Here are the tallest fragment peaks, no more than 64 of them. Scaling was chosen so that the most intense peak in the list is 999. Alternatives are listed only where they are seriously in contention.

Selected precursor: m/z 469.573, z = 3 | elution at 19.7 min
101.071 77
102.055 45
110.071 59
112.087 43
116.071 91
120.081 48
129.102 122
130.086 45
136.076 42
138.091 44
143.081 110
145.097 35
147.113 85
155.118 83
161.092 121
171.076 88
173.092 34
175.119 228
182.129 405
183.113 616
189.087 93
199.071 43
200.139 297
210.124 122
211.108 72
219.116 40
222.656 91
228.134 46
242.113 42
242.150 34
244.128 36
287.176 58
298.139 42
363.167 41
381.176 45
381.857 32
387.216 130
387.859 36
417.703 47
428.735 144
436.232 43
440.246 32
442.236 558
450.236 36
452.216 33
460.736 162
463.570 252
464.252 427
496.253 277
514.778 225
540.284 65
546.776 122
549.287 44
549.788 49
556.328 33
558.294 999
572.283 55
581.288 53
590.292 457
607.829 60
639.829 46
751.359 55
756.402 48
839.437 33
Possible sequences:
* QVSTAM[+15.9949]AEEIRR (very strong, 99%)
Elemental formula: C56H99N19O21S
Explained intensity: 56%
Cleavages seen: 9 of 11
Protein match: Mitofusin-2 (Mfn2, Q80U63)
Measured neutral mass: 1405.697 Da
Assignments:
101.071 77 a1+
102.055 45 immonium E
110.071 59 ?
112.087 43 immonium R-NH3
116.071 91 ?
120.081 48 ?
129.102 122 ?
130.086 45 ?
136.076 42 ?
138.091 44 ?
143.081 110 ?
145.097 35 ?
147.113 85 ?
155.118 83 ?
161.092 121 ?
171.076 88 ?
173.092 34 ?
175.119 228 y1+
182.129 405 ?
183.113 616 ?
189.087 93 ?
199.071 43 ?
200.139 297 a2+
210.124 122 b2-H2O+
211.108 72 b2-NH3+
219.116 40 ?
222.656 91 y3++
228.134 46 b2+
242.113 42 ?
242.150 34 ?
244.128 36 ?
287.176 58 y4++
298.139 42 b3-NH3+
363.167 41 ?
381.176 45 ?
381.857 32 ?
387.216 130 y6++
387.859 36 ?
417.703 47 ?
428.735 144 y7-CH4SO++
436.232 43 ?
440.246 32 ?
442.236 558 ?
450.236 36 ?
452.216 33 ?
460.736 162 y7++
463.570 252 prec-H2O+++
464.252 427 y8-CH4SO++
496.253 277 y8++
514.778 225 y9-CH4SO++
540.284 65 ?
546.776 122 y9++
549.287 44 ?
549.788 49 ?
556.328 33 ?
558.294 999 y10-CH4SO++
572.283 55 ?
581.288 53 y10-H2O++
590.292 457 y10++
607.829 60 y11-CH4SO++
639.829 46 y11++
751.359 55 ?
756.402 48 y6-NH3+
839.437 33 ?

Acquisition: Sample: Mus musculus. Conditions of this sample: strain: B16F10; material: cells; genotype: stable expression of TurboID-MFN2; extract: streptavidin pull-down of biotinylated proteins. Proteins were proteolysed with trypsin. These are HCD spectra acquired on Q Exactive.